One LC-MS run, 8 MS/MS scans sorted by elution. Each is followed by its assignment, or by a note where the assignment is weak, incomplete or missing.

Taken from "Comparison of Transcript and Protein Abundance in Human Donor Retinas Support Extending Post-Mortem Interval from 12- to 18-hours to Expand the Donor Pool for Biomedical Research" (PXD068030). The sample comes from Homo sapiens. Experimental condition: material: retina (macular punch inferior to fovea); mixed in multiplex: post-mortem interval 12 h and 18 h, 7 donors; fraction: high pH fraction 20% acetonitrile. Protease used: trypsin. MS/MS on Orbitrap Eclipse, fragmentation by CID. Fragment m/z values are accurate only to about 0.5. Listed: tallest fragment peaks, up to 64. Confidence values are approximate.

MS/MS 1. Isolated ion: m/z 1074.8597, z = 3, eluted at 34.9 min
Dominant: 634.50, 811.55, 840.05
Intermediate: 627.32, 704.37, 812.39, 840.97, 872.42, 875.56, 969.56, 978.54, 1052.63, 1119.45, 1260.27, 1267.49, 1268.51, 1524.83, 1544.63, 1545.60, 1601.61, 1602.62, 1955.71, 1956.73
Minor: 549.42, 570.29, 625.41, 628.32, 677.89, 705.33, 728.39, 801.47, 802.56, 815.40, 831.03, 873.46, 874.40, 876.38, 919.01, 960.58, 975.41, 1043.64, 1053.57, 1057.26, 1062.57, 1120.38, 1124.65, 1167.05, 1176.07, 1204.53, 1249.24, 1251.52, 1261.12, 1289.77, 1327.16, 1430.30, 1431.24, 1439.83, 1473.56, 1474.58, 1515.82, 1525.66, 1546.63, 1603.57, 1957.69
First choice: (tmtpro)-GPTGSP(ox)GTSGPP(ox)GSAGPP(ox)GSP(ox)GPQGSTGPQGIR (medium, 65%)
Ions assigned: 549.42 is y11^2+ | 570.29 is y5 | 627.32 is y6 | 628.32 is y6 iso1 | 634.50 is y13^2+ | 677.89 is y14^2+ | 704.37 is b5 | 705.33 is b5 iso1 | 728.39 is y7 | 801.47 is b16^2+ | 802.56 is y17-H2O^2+ | 811.55 is y17^2+ | 815.40 is y8 | 831.03 is y18-H2O^2+ | 840.05 is y18^2+ | 872.42 is y9 | 873.46 is y9 iso1 | 875.56 is y19^2+ | 919.01 is y20^2+ | 969.56 is b20-H2O^2+ | 975.41 is b8 | 978.54 is b20^2+ | 1043.64 is y23-H2O^2+ | 1052.63 is y23^2+ | 1062.57 is b9 | 1119.45 is b10 | 1120.38 is b10 iso1 | 1124.65 is y25^2+ | 1176.07 is b24^2+ | 1204.53 is b25^2+ | 1260.27 is y28^2+ | 1267.49 is y13 | 1268.51 is y13 iso1 | 1289.77 is b27-H2O^2+ | 1327.16 is b28^2+ | 1439.83 is b30^2+ | 1473.56 is b14 | 1474.58 is b14 iso1 | 1515.82 is b32-H2O^2+ | 1524.83 is b32^2+ or y16 | 1544.63 is b15 | 1545.60 is b15 iso1 | 1601.61 is b16 | 1602.62 is b16 iso1 | 1955.71 is b20 | 1956.73 is b20 iso1

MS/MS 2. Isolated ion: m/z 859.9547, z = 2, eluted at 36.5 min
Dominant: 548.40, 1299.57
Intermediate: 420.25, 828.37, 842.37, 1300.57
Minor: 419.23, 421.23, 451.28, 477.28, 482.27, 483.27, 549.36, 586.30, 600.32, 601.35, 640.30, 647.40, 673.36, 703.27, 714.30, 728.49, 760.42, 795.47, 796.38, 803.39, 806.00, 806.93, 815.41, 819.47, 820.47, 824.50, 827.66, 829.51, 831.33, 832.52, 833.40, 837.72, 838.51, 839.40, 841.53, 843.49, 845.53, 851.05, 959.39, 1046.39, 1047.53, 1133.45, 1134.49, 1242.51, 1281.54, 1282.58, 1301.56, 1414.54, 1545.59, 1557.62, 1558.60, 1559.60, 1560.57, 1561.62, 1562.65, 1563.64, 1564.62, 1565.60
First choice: (tmtpro)-N(deam)GPVSSGTGAPGSLGR (medium, 70%)
Ions assigned: 420.25 is b1 | 421.23 is b1 iso1 | 477.28 is b2 | 586.30 is y6 | 640.30 is y7-NH3 | 673.36 is b4 | 714.30 is y8 | 760.42 is b5 | 815.41 is y9 | 819.47 is a6 | 851.05 is parent-H2O^2+ | 959.39 is y11 | 1046.39 is y12 | 1047.53 is y12 iso1 | 1133.45 is b10 | 1134.49 is b10 iso1 | 1242.51 is y14 | 1281.54 is y15-H2O | 1299.57 is y15 | 1300.57 is y15 iso1

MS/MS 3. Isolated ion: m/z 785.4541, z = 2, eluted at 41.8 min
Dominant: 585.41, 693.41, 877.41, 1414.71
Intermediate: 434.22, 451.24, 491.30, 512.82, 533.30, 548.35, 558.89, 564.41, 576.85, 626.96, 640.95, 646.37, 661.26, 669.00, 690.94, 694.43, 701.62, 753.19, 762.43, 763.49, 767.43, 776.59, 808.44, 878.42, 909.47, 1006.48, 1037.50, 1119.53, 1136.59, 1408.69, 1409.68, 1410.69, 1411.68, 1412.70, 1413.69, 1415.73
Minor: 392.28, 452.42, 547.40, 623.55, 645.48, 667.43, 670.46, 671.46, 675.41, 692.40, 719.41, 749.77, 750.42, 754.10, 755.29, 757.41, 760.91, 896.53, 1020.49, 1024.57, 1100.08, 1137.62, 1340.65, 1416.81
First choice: (tmtpro)-EVQTN(deam)ELK(tmtpro) (high, 99%)
Modified residues: a TMTpro tag on the N-terminus, deamidation on N5 and a TMTpro tag on K8 | Elemental formula: C56[13C]14H118N12[15N]4O23 | Mass error: +1.9 ppm | Explained intensity: 43% | Backbone bonds with an ion: 7 of 7 | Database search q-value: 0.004 | From protein: Band 4.1-like protein 2 (EPB41L2, O43491) | Residues: 196-203 | Taxon: Homo sapiens
Ions assigned: 434.22 is b1 | 451.24 is y1 | 452.42 is y1 iso1 | 533.30 is b2 | 564.41 is y2 | 661.26 is b3 | 675.41 is y3-H2O | 693.41 is y3 | 694.43 is y3 iso1 | 762.43 is b4 | 776.59 is parent-H2O^2+ | 808.44 is y4 | 877.41 is b5 | 878.42 is b5 iso1 | 909.47 is y5 | 1006.48 is b6 | 1020.49 is y6-NH3 | 1037.50 is y6 | 1119.53 is b7 | 1136.59 is y7 | 1137.62 is y7 iso1

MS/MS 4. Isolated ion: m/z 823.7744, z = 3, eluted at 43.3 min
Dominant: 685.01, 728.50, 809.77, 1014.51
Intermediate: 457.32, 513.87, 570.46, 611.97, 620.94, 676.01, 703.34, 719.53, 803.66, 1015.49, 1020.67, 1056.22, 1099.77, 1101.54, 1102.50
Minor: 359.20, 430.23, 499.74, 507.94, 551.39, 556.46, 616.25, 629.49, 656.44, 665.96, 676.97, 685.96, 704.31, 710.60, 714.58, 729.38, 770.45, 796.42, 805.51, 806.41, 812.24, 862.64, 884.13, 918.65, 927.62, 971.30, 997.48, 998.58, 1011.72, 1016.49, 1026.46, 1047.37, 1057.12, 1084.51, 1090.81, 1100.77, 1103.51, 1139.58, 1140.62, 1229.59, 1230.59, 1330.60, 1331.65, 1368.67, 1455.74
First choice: (tmtpro)-VDHGAEIITQSPGR(cit)SSVASPR (fairly high, 90%)
Modified residues: a TMTpro tag on the N-terminus and citrullination on R14 | Elemental formula: C98[13C]7H174N30[15N]2O36 | Mass error: +2.8 ppm | Explained intensity: 79% | Backbone bonds with an ion: 14 of 20 | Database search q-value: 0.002 | From protein: Microtubule-associated protein 2 (MAP2, P11137) | Residues: 1772-1792 | Taxon: Homo sapiens
Ions assigned: 359.20 is y3 | 430.23 is y4 | 457.32 is b6^2+ | 507.94 is y10^2+ | 513.87 is b7^2+ | 551.39 is y11^2+ | 570.46 is b8^2+ | 611.97 is b9-H2O^2+ | 616.25 is y6 | 620.94 is b9^2+ | 656.44 is b3 | 665.96 is y13^2+ | 676.01 is b10-H2O^2+ | 685.01 is b10^2+ | 703.34 is y7 | 704.31 is y7 iso1 | 719.53 is b11-H2O^2+ | 728.50 is b11^2+ | 796.42 is b13-H2O^2+ | 805.51 is b13^2+ | 884.13 is b14^2+ | 927.62 is b15^2+ | 971.30 is b16^2+ | 997.48 is y10-NH3 | 1014.51 is y10 | 1015.49 is y10 iso1 | 1020.67 is b17^2+ | 1026.46 is b7 | 1056.22 is b18^2+ | 1084.51 is y11-NH3 | 1090.81 is b19-H2O^2+ | 1099.77 is b19^2+ | 1101.54 is y11 | 1102.50 is y11 iso1 | 1139.58 is b8 | 1140.62 is b8 iso1 | 1229.59 is y12 | 1230.59 is y12 iso1 | 1330.60 is y13 | 1331.65 is y13 iso1 | 1368.67 is b10 | 1455.74 is b11

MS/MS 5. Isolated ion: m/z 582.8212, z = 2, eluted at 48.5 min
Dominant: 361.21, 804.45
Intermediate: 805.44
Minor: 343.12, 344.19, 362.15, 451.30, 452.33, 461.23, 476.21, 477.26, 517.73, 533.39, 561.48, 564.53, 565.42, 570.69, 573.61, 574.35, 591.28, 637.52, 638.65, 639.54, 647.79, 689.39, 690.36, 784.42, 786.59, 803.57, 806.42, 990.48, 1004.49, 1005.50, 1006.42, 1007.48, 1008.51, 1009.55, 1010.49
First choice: (tmtpro)-GVIN(deam)DWR (high, 99%)
Modified residues: a TMTpro tag on the N-terminus and deamidation on N4 | Elemental formula: C46[13C]7H82N12[15N]2O15 | Mass error: +1.6 ppm | Explained intensity: 77% | Backbone bonds with an ion: 5 of 6 | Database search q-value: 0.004
Ions assigned: 344.19 is y2-NH3 | 361.21 is y2 | 461.23 is b2 | 476.21 is y3 | 477.26 is y3 iso1 | 574.35 is b3 | 689.39 is b4 | 690.36 is b4 iso1 | 804.45 is b5 | 805.44 is b5 iso1 | 990.48 is b6

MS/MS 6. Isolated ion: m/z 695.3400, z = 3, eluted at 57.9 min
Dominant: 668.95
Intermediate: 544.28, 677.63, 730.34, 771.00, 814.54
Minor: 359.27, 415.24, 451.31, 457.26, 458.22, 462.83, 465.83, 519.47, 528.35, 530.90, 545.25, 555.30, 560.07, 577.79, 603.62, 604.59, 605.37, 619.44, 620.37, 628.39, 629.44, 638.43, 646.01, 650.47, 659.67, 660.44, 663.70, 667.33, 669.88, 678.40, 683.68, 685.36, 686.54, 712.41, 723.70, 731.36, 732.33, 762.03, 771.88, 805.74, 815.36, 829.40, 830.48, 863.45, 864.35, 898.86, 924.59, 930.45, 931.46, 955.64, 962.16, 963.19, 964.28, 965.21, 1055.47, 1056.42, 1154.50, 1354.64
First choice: (tmtpro)-N(deam)QYDNDVTVWSPQGR (medium, 70%) / (tmtpro)-NQYDN(deam)DVTVWSPQGR (very low, 20%) / (tmtpro)-NQ(deam)YDNDVTVWSPQGR (very low, 10%)
The peaks do not settle the modification site.
From protein: Proteasome subunit alpha type-1 (PSMA1, P25786) | Residues: 4-18 | Taxon: Homo sapiens
Ions assigned for the leading candidate: 457.26 is y4 | 458.22 is y4 iso1 | 465.83 is y8^2+ | 544.28 is y5 | 545.25 is y5 iso1 | 577.79 is b7^2+ | 619.44 is b8-H2O^2+ | 628.39 is b8^2+ | 668.95 is b9-H2O^2+ | 677.63 is b9^2+ | 730.34 is y6 | 731.36 is y6 iso1 | 771.00 is b10^2+ | 814.54 is b11^2+ | 829.40 is y7 | 830.48 is y7 iso1 | 930.45 is y8 | 931.46 is y8 iso1 | 955.64 is b14^2+ | 1055.47 is b6 | 1056.42 is b6 iso1 | 1154.50 is b7 | 1354.64 is b9

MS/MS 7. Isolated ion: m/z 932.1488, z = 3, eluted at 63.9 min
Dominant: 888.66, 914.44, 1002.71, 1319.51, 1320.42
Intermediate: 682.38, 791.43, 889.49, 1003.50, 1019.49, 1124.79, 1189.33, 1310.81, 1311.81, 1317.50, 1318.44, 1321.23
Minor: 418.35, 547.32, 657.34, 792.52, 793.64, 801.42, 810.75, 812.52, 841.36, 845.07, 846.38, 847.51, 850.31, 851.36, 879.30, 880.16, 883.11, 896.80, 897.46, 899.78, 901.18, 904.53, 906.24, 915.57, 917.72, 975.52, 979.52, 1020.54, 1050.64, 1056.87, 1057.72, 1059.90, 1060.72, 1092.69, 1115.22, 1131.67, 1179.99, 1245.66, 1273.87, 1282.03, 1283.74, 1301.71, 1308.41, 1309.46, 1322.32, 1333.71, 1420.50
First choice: (tmtpro)-LEEDIN(deam)SSMTNSTAASRPPVTLR (fairly high, 90%)
Modified residues: a TMTpro tag on the N-terminus and deamidation on N6 | Elemental formula: C110[13C]7H197N31[15N]2O43S | Mass error: +3.8 ppm | Explained intensity: 38% | Backbone bonds with an ion: 10 of 22 | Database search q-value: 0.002 | From protein: Poly(rC)-binding protein 1 (PCBP1, Q15365) | Residues: 79-101 | Taxon: Homo sapiens
Ions assigned: 418.35 is b1 | 547.32 is b2 | 682.38 is y6 | 791.43 is b4 | 792.52 is b4 iso1 | 801.42 is y15^2+ | 845.07 is y16^2+ | 888.66 is y17^2+ | 904.53 is b5 | 1002.71 is y19^2+ | 1019.49 is b6 | 1020.54 is b6 iso1 | 1050.64 is y10-NH3 | 1056.87 is b17^2+ | 1059.90 is y20^2+ | 1124.79 is y21^2+ | 1189.33 is y22^2+ | 1301.71 is b22-H2O^2+ | 1310.81 is b22^2+

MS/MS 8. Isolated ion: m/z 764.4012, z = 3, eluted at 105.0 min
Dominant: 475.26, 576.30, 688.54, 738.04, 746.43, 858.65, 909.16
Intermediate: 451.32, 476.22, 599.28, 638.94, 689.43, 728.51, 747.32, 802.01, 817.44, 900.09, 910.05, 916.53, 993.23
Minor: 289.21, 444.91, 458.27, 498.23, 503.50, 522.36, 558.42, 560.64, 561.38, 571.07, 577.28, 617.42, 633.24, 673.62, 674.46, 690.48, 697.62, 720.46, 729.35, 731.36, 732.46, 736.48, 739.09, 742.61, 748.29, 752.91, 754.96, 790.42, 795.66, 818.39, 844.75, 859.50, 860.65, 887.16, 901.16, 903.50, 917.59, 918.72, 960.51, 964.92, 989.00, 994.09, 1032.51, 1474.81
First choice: (tmtpro)-GLAEDIEN(deam)EVVQITWNR (fairly high, 95%)
Modified residues: a TMTpro tag on the N-terminus and deamidation on N8 | Elemental formula: C94[13C]7H160N24[15N]2O34 | Mass error: +2.3 ppm | Explained intensity: 64% | Backbone bonds with an ion: 10 of 16 | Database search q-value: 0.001 | From protein: 116 kDa U5 small nuclear ribonucleoprotein component (EFTUD2, Q15029) | Residues: 695-711 | Taxon: Homo sapiens
Ions assigned: 289.21 is y2 | 475.26 is y3 | 476.22 is y3 iso1 | 558.42 is y4-H2O | 576.30 is y4 | 577.28 is y4 iso1 | 638.94 is b9^2+ | 688.54 is b10^2+ | 689.43 is y5 | 690.48 is y5 iso1 | 738.04 is b11^2+ | 742.61 is y12-H2O^2+ | 790.42 is b5 | 802.01 is b12^2+ | 817.44 is y6 | 818.39 is y6 iso1 | 858.65 is b13^2+ | 900.09 is b14-H2O^2+ or y15-H2O^2+ | 903.50 is b6 | 909.16 is b14^2+ or y15^2+ | 916.53 is y7 | 917.59 is y7 iso1 | 993.23 is b15-H2O^2+ | 1032.51 is b7 | 1474.81 is b11